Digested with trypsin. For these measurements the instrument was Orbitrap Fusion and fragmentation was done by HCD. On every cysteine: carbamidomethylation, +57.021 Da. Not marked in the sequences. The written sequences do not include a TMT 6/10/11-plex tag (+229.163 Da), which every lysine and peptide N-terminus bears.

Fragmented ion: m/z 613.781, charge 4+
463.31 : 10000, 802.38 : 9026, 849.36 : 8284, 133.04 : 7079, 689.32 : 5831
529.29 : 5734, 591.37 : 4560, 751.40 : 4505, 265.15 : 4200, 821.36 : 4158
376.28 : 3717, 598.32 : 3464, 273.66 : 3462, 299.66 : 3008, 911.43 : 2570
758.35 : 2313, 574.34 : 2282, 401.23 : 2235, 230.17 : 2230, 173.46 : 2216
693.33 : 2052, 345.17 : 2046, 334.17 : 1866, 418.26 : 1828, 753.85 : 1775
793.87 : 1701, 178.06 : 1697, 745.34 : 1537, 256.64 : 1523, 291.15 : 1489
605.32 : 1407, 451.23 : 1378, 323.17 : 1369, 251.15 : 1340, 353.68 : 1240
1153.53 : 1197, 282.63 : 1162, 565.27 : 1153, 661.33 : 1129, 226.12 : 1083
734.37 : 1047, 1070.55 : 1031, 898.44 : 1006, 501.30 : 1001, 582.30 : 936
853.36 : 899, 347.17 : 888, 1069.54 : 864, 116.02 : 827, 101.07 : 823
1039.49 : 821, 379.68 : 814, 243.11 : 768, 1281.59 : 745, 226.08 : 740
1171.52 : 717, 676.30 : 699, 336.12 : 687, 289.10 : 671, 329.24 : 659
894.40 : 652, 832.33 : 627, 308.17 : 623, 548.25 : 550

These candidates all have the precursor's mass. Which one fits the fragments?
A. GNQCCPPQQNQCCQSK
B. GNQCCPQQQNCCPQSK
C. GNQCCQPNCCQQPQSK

A, namely GNQCCPPQQNQCCQSK.

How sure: 0.99
Assignments: y1 376.28; y2 463.31; y3 591.37; y4 751.40; y5 911.43; y6 1039.49; y7 1153.53; y8 1281.59; y10²⁺ 753.85; y11²⁺ 802.38; b2 401.23; b3 529.29; b4 689.32; b5 849.36; b8 1171.52; y3-NH3 574.34; y4-NH3 734.37; y5-NH3 894.40; y10-NH3²⁺ 745.34; y11-NH3²⁺ 793.87; b5-NH3 832.33; a3 501.30; a4 661.33; a5 821.36; internal PQ 226.12; internal NQ 243.11; internal QC 289.10; internal PPQ 323.17; internal PPQQ 451.23; internal PPQQN 565.27; internal PPQQNQ 693.33; immonium Q 101.07; immonium C(cam) 133.04; cleaved tag 230.17